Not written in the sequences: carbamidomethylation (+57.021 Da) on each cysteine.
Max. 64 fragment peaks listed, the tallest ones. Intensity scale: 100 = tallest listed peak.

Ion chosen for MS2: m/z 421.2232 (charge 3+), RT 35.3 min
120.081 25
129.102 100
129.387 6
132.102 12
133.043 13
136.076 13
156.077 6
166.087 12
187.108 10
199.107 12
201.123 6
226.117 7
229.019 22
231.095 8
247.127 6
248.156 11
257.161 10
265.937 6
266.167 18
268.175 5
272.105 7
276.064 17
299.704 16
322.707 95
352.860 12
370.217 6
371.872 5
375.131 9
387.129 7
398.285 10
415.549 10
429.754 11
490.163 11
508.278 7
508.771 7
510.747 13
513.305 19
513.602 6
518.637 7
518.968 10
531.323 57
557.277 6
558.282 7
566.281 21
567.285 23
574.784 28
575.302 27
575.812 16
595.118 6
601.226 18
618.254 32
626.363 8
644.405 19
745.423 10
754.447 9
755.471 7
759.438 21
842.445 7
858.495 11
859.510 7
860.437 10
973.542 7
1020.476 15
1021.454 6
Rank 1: KCDVDIRKDL
Estimated probability: 99%
Mods: only the fixed ones
Chemical formula: C52H92N16O18S
Theoretical neutral mass: 1260.6496 Da
Observed mass: 1260.648 Da
Termini: one end was not made by the enzyme
Order taken from the database: R7-K8
Fragment assignments:
mz,ion
322.707,y5²⁺
531.323,y4
618.254,b5
567.285,y9²⁺
759.438,y6
513.305,y4-H2O
644.405,y5
266.167,y4²⁺
601.226,b5-NH3
276.064,internal CD
133.043,immonium C(cam)
132.102,y1
429.754,y7²⁺
490.163,internal CDVD
858.495,y7
257.161,y4-H2O²⁺
398.285,internal IRK
415.549,precursor-NH3³⁺
375.131,internal CDV
272.105,b2-NH3
973.542,y8
387.129,b3-NH3
558.282,y9-H2O²⁺
508.278,b8²⁺
557.277,b9-NH3²⁺
247.127,y2

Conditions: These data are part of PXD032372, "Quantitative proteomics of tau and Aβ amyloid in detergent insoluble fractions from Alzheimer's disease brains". Sample source (organism): Homo sapiens. Sample details: material: frontal cortex; clinical group: Alzheimer's disease. The digesting enzyme was Lys-N. Instrument: Orbitrap Eclipse (fragmentation by HCD).